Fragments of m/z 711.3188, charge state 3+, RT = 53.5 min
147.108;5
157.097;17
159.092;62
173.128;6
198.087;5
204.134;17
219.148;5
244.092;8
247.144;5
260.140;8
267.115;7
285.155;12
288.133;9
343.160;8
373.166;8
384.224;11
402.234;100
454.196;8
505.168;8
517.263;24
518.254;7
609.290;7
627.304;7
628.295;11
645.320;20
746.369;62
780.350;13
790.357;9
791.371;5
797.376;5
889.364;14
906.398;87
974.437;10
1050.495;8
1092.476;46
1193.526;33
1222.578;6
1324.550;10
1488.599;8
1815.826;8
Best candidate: GVQSSSVYMTWC(cam)TQDPTGK, 99%
Calculated mass: 2130.9350 Da
Mass error: -0.2 ppm
Matched intensity: 78%
Taxon: Sordaria macrospora
Neutral mass: 2130.935 Da
Explained peaks:
157.10 → b2
159.09 → imm(W)
204.13 → y2
244.09 → internal QD
260.14 → internal TW-CO
285.16 → b3
288.13 → internal TW
384.22 → y4-H2O
402.23 → y4
505.17 → internal C(cam)TQD
517.26 → y5
627.30 → b7-H2O
628.30 → b7-NH3
645.32 → b7
746.37 → y7
889.36 → y8-NH3
906.40 → y8
1092.48 → y9
1193.53 → y10

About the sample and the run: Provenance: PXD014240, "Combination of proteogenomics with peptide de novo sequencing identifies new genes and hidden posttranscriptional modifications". organism=Sordaria macrospora. Sample details: strain: R19027 (wild type); genotype: wild type; genome: PRJNA391581; material: mycelium; time: 7 days; medium: BMM liquid medium; method: trypsin digestion, pH 8. The digestion used trypsin.